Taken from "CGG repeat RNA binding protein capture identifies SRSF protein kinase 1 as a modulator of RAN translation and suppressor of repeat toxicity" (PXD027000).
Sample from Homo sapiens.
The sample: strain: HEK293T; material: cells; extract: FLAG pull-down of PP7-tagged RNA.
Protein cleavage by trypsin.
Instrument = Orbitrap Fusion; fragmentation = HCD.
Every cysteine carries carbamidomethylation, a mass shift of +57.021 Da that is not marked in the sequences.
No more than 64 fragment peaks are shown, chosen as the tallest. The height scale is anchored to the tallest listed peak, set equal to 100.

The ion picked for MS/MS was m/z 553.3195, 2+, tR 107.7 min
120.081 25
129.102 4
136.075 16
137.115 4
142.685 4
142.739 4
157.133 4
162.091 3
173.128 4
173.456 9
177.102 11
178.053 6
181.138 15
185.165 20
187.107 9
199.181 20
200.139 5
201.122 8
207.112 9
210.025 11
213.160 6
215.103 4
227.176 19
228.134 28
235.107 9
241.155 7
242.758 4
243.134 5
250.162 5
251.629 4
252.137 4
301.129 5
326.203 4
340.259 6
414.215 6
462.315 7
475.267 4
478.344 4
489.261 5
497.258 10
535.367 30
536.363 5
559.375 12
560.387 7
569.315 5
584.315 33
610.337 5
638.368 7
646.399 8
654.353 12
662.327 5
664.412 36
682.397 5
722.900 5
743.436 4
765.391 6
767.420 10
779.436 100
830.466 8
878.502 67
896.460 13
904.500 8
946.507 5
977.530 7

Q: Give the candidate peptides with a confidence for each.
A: GGIVDEGALLR[+6.0201]
Match confidence: almost certain

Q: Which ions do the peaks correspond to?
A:
y1 181.138
a3 200.139
b3 228.134
y4 478.344
y5 535.367
y6-H2O 646.399
y6 664.412
y7 779.436
y8 878.502